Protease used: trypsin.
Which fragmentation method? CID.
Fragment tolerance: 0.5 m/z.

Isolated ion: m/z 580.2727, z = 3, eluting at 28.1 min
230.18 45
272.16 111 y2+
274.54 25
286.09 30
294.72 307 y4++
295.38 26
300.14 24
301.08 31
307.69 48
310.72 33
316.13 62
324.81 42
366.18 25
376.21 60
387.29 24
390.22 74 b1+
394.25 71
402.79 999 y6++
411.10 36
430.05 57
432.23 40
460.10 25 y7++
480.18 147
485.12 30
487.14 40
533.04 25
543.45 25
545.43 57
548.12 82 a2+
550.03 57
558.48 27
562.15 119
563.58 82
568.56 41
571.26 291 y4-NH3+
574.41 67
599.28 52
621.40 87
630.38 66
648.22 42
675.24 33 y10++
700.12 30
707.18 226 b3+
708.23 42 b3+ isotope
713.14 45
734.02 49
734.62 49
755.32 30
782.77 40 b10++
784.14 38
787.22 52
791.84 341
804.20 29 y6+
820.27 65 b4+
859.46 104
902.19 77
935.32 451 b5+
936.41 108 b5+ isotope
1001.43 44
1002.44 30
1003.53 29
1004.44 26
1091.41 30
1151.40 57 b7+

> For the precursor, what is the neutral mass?
1737.796 Da, where the mass equals 3 times (m/z − 1.00728).

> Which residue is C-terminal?
Arginine, written R.

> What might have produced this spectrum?
(+229.16)-C(+57.02)WMIDSEC(+57.02)RPR (confident)

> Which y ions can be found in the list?
y2, y4, y6, y7 and y10.

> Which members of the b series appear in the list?
b1, b3, b4, b5, b7 and b10.

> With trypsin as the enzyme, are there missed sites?
It has none.

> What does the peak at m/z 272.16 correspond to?
m/z 272.16 is identified as y2+, representing the last 2 residues (PR), charge 1+.